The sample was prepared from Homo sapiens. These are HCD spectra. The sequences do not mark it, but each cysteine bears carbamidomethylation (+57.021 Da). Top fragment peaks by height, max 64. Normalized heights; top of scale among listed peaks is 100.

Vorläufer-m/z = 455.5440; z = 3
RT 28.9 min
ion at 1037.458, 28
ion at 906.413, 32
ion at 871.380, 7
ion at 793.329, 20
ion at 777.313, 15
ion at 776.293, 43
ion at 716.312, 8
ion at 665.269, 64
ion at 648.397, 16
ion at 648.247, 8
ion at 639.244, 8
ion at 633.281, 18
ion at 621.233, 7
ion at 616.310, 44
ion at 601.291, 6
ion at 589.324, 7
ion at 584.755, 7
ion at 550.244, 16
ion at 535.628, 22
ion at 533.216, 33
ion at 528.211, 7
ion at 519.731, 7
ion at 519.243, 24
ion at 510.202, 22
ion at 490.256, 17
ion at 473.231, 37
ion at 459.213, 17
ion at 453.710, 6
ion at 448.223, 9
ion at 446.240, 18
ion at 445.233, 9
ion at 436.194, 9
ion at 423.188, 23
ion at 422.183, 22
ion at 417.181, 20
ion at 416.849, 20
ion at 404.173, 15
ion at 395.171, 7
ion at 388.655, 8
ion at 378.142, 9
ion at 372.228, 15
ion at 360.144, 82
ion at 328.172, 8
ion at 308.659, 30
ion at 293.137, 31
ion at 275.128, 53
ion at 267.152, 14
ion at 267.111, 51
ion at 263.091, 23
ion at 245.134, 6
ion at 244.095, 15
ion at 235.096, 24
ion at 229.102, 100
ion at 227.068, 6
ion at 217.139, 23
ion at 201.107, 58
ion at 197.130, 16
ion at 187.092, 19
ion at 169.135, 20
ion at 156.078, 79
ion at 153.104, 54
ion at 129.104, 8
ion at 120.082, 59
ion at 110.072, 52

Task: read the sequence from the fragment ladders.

The precursor is at m/z 455.5440, its charge is 3+, and its neutral mass is 1363.610 Da.

y series from the C-terminal end, starting value H2O + H+ (19.018):
y1 156.078: +137.060 = H
y2 293.137: +137.059 = H
y3 422.183: +129.046 = E
y4 550.244: +128.061 = Q
y5 665.269: +115.025 = D
y6 793.329: +128.060 = Q
y7 906.413: +113.084 = L/I
y8 1037.458: +131.045 = M
Interval from the last y ion to the full peptide (MH+): 327.16 = unidentified residues

Take a proton (1.007) as the start and read the b series from the N-terminus:
b2 197.130: +196.123 = possibly P + V
b3 328.172: +131.042 = M
b4 459.213: +131.041 = M

Combined: (196.123 Da)MMLQDQEHH. These steps give only the mass of each gap. L is written for L/I.

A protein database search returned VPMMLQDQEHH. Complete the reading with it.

VP accounts for the 196.123 gap (calc. 196.121).
Peptide mass: 1363.601 Da (calculated).

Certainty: 0.99
Peak labels: int. PMM at 360.144, y1 at 156.078, y5 at 665.269, y2-H2O at 275.128, imm(H) at 110.072, y4-NH3^2 at 267.111, y6-NH3 at 776.293, int. PMML at 473.231, y4-NH3 at 533.216, y7 at 906.413, y2 at 293.137, y8 at 1037.458, y3 at 422.183, int. DQEH at 510.202, y6 at 793.329, a2 at 169.135, y10^2 at 633.281, b4 at 459.213, y4 at 550.244, b2 at 197.130, y3-H2O at 404.173, int. PMMLQD at 716.312, y5-NH3 at 648.247, y6-NH3^2 at 388.655, b3 at 328.172, y9^2 at 584.755, int. QEH at 395.171, y7^2 at 453.710, int. PMMLQ at 601.291